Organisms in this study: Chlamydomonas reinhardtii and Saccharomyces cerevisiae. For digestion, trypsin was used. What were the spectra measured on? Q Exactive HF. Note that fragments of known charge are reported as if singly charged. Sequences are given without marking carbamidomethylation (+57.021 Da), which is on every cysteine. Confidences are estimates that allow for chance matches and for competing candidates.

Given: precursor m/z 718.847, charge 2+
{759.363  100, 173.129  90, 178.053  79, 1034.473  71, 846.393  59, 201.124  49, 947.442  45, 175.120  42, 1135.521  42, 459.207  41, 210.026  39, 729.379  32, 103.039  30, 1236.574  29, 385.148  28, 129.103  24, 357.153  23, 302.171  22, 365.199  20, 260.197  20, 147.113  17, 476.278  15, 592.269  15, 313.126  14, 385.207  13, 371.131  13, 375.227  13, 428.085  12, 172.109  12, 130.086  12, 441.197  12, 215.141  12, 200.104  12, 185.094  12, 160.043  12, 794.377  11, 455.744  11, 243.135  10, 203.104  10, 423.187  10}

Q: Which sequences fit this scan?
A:
* SITTSTSPEQTER, probability 99%

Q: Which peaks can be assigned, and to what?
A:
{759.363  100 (y6), 173.129  90 (a2), 178.053  79 (unassigned), 1034.473  71 (y9), 846.393  59 (y7), 201.124  49 (b2), 947.442  45 (y8), 175.120  42 (y1), 1135.521  42 (y10), 459.207  41 (unassigned), 210.026  39 (unassigned), 729.379  32 (unassigned), 103.039  30 (unassigned), 1236.574  29 (y11), 385.148  28 (unassigned), 129.103  24 (unassigned), 357.153  23 (unassigned), 302.171  22 (b3), 365.199  20 (unassigned), 260.197  20 (unassigned), 147.113  17 (unassigned), 476.278  15 (unassigned), 592.269  15 (unassigned), 313.126  14 (unassigned), 385.207  13 (b4-H2O), 371.131  13 (unassigned), 375.227  13 (unassigned), 428.085  12 (unassigned), 172.109  12 (unassigned), 130.086  12 (unassigned), 441.197  12 (unassigned), 215.141  12 (internal IT), 200.104  12 (unassigned), 185.094  12 (unassigned), 160.043  12 (unassigned), 794.377  11 (unassigned), 455.744  11 (unassigned), 243.135  10 (unassigned), 203.104  10 (internal TT), 423.187  10 (unassigned)}

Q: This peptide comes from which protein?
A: DNA replication licensing factor MCM6 (MCM6, P53091, Saccharomyces cerevisiae), residues 249 to 261.